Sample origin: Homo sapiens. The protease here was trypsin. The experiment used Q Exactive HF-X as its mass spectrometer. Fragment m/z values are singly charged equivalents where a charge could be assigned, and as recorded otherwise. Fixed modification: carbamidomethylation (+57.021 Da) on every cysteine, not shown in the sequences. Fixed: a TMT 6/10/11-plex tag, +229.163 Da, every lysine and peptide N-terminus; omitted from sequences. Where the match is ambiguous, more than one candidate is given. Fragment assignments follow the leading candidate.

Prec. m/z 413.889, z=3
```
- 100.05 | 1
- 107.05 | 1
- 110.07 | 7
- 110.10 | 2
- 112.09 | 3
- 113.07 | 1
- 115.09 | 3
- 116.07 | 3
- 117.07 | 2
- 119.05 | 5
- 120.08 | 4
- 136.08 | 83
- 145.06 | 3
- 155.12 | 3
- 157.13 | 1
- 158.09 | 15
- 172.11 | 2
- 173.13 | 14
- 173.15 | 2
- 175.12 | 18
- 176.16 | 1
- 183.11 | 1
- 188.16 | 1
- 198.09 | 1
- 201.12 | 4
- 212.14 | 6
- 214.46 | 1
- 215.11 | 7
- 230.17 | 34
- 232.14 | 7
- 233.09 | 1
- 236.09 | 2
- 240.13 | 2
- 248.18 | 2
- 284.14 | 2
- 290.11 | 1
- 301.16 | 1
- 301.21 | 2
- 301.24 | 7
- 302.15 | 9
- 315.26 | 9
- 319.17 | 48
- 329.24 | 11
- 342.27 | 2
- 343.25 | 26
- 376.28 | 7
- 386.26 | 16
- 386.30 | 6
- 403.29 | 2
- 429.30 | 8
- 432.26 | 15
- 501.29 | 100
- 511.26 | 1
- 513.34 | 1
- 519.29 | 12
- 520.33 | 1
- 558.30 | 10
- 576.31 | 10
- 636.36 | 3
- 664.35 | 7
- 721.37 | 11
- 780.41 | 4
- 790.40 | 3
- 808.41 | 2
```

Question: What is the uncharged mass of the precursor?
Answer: 1238.645 Da, the result of (m/z minus 1.00728) times 3.

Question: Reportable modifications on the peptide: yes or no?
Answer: The answer is no.

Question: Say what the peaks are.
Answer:
* 175.12 = y1 +R
* 232.14 = y2 +G
* 319.17 = y3 +S
* 432.26 = y4 +L
* 519.29 = y5 +S
* 576.31 = y6 +G
* 329.24 = b1 +V
* 386.26 = b2 +G
* 501.29 = b3 +D
* 664.35 = b4 +Y
* 721.37 = b5 +G
* 808.41 = b6 +S
* 158.09 = y1-17
* 215.11 = y2-17
* 301.16 = y3-18
* 302.15 = y3-17
* 558.30 = y6-18
* 790.40 = b6-18
* 301.24 = a1
* 636.36 = a4
* 780.41 = a6
* 117.07 = GS-28 internal
* 145.06 = GS internal
* 173.13 = SL-28 internal
* 183.11 = SL-18 internal
* 201.12 = SL internal
* 112.09 = imm. R-17
* 136.08 = imm. Y
* 230.17 = tag ion

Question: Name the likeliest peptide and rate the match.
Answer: VGDYGSLSGR 99%

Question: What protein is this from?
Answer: Cathepsin Z (CTSZ, Q9UBR2), residues 190 to 199.